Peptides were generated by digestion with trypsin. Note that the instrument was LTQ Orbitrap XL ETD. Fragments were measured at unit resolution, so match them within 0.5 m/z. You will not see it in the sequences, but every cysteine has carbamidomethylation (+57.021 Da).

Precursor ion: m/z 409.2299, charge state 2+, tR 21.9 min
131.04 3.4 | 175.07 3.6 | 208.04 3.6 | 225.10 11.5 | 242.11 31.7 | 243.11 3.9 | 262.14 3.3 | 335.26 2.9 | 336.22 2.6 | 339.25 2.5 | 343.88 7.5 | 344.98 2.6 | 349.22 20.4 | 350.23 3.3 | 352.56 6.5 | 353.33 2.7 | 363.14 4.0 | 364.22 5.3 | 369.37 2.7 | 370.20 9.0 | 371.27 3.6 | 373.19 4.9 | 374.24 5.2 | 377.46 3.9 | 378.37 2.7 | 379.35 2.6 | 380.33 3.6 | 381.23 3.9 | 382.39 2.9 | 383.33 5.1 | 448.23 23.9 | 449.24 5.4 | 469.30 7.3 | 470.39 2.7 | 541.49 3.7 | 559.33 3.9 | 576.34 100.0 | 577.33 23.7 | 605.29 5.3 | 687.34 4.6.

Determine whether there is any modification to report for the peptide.
No modification to report.

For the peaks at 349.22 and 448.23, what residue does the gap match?
Gap 99.01: valine (V), residue mass 99.07.

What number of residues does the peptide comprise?
7 residues in total.

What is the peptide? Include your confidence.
{"LQQVSSR": 0.99}

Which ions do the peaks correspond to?
175.07 (y1) | 225.10 (b2-17) | 242.11 (b2) | 262.14 (y2) | 349.22 (y3) | 350.23 (y3 iso1) | 370.20 (b3) | 448.23 (y4) | 449.24 (y4 iso1) | 469.30 (b4) | 470.39 (b4 iso1) | 559.33 (y5-17) | 576.34 (y5) | 577.33 (y5 iso1) | 687.34 (y6-17)

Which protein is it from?
40S ribosomal protein S7 (ECC02_006638, A0A7J6Y0R0), residues 282 to 288 (not unique: other genes encoding it, 2).

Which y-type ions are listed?
y1, y2, y3, y4 and y5.

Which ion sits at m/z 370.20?
m/z 370.20 is due to b3, that is, the first 3 residues (LQQ), charge 1+.